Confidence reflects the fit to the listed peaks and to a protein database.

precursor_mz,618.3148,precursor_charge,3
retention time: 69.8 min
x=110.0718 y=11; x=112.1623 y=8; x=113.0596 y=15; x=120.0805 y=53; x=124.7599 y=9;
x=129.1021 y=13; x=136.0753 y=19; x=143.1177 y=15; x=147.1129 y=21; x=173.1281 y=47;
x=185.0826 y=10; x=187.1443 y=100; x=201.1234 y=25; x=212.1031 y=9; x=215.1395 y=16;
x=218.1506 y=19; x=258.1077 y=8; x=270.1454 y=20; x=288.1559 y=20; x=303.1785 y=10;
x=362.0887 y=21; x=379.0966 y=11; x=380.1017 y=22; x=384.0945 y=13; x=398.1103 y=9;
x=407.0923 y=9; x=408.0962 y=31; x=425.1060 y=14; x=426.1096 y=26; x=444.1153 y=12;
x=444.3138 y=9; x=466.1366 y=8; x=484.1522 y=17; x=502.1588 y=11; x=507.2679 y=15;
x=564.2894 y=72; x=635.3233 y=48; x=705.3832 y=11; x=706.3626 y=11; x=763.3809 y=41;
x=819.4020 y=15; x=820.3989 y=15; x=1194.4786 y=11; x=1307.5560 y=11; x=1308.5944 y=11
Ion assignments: 564.2894 [y6] | 120.0805 [F immonium] | 635.3233 [y7] | 173.1281 [a2] | 763.3809 [y9] | 201.1234 [b2] | 288.1559 [b3] | 270.1454 [b3-H2O] | 507.2679 [y5] | 706.3626 [y8] | 303.1785 [y3]
Peptide call: SISISVAGGGGGFGAAGGFGGR(me)
Certainty: low, 40%
Runners-up: something else - low, 60%
Measured neutral mass: 1851.923 Da

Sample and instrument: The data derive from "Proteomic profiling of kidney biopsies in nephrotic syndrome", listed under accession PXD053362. Taxon: Homo sapiens. Sample conditions: material: laser-microdissected kidney biopsy tissue (FFPE); clinical group: idiopathic nephrotic syndrome. Proteins were digested with trypsin. Peptides were fragmented with HCD and the spectra were recorded on Orbitrap Exploris 480.